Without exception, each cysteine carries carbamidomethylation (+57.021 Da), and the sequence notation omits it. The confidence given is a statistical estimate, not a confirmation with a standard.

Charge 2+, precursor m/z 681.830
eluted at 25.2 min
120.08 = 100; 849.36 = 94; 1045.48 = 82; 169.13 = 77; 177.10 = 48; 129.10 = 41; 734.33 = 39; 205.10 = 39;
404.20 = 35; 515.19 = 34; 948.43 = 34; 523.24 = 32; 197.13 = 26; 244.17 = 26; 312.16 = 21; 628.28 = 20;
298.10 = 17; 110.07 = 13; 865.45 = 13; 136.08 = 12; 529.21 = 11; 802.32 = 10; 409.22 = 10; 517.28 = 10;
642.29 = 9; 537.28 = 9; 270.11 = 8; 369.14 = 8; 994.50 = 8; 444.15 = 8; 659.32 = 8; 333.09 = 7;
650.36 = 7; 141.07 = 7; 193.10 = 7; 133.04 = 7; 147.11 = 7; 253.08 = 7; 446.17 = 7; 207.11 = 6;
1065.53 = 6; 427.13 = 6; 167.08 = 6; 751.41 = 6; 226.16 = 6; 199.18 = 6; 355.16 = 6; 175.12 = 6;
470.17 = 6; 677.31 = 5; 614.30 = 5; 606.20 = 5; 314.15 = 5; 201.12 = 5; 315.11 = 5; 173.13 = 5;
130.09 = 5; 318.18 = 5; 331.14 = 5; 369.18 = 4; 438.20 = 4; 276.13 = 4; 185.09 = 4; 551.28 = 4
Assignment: GFIPVDGCICPK
Estimated confidence: 0.99
Molecular formula: C60H95N15O17S2 | Theoretical neutral mass: 1361.6472 Da | Explained intensity: 72% | Bonds covered: 10 of 11 | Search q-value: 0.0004 | Source protein: Mucin-5AC (MUC5AC, P98088)
Annotated peaks:
120.08 = 100 "F immonium"; 849.36 = 94 "y7+"; 1045.48 = 82 "y9+"; 169.13 = 77 "int PV-CO"; 177.10 = 48 "a2+"; 129.10 = 41 "y1-H2O+"; 734.33 = 39 "y6+"; 205.10 = 39 "b2+";
404.20 = 35 "y3+"; 515.19 = 34 "?"; 948.43 = 34 "y8+"; 523.24 = 32 "y9++"; 197.13 = 26 "int PV"; 244.17 = 26 "y2+"; 312.16 = 21 "int PVD"; 628.28 = 20 "?";
298.10 = 17 "?"; 110.07 = 13 "?"; 865.45 = 13 "?"; 136.08 = 12 "?"; 529.21 = 11 "int PVDGC"; 802.32 = 10 "?"; 409.22 = 10 "?"; 517.28 = 10 "y4+";
642.29 = 9 "int PVDGCI"; 537.28 = 9 "?"; 270.11 = 8 "?"; 369.14 = 8 "?"; 994.50 = 8 "?"; 444.15 = 8 "?"; 659.32 = 8 "?"; 333.09 = 7 "int DGC";
650.36 = 7 "?"; 141.07 = 7 "?"; 193.10 = 7 "?"; 133.04 = 7 "C(cam) immonium"; 147.11 = 7 "y1+"; 253.08 = 7 "?"; 446.17 = 7 "int DGCI"; 207.11 = 6 "?";
1065.53 = 6 "?"; 427.13 = 6 "?"; 167.08 = 6 "?"; 751.41 = 6 "?"; 226.16 = 6 "y2-H2O+"; 199.18 = 6 "?"; 355.16 = 6 "?"; 175.12 = 6 "?";
470.17 = 6 "?"; 677.31 = 5 "y5+"; 614.30 = 5 "?"; 606.20 = 5 "?"; 314.15 = 5 "?"; 201.12 = 5 "?"; 315.11 = 5 "?"; 173.13 = 5 "?";
130.09 = 5 "y1-NH3+"; 318.18 = 5 "b3+"; 331.14 = 5 "int GCI"; 369.18 = 4 "int PVDG"; 438.20 = 4 "?"; 276.13 = 4 "?"; 185.09 = 4 "?"; 551.28 = 4 "?"

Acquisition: The biological material was derived from Homo sapiens. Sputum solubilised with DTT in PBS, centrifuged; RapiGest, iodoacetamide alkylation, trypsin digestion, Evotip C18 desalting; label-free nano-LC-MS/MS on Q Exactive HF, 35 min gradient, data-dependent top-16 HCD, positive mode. The sample: material: sputum. Peptides were generated by digestion with trypsin. Analysis was carried out on Q Exactive HF.